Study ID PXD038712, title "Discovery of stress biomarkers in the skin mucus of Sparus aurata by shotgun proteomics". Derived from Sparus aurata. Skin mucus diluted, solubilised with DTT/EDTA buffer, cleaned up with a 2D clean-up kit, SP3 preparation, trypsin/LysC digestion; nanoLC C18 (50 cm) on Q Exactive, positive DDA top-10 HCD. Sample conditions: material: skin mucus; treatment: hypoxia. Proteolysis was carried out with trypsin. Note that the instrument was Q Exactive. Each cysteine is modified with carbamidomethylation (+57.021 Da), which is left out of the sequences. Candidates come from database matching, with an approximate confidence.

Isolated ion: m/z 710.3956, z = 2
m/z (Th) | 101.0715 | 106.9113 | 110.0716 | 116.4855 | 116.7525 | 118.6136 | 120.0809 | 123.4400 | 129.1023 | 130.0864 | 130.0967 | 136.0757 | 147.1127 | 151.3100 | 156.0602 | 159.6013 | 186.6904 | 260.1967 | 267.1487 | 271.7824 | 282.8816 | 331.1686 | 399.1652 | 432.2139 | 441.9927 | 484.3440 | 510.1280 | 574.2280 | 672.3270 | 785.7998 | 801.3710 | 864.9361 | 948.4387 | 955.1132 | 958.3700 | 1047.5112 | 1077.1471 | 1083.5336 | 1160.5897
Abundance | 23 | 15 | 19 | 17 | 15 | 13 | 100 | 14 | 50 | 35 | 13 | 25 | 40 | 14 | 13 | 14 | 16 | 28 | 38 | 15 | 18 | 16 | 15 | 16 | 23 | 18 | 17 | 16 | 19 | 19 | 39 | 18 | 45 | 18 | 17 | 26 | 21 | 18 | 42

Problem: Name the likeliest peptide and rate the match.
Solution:
  RATVEN[+0.9840]EFVLLK - 95%

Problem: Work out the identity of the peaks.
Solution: 120.0809: F immonium, 129.1023: y1-H2O, 130.0864: y1-NH3, 147.1127: y1, 260.1967: y2, 672.3270: b6, 801.3710: b7, 948.4387: b8, 1047.5112: b9, 1160.5897: b10

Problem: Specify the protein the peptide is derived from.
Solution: Keratin 5 (LOC115584555, A0A671UA90), residues 253 to 264.

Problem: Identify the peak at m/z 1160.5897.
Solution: mz=1160.5897; ion=b10; description=the first 10 residues (RATVENEFVL), charge 1+

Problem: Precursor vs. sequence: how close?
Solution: The error is -0.2 ppm relative to the theoretical m/z of 710.3957.

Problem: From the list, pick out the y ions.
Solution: y1 and y2.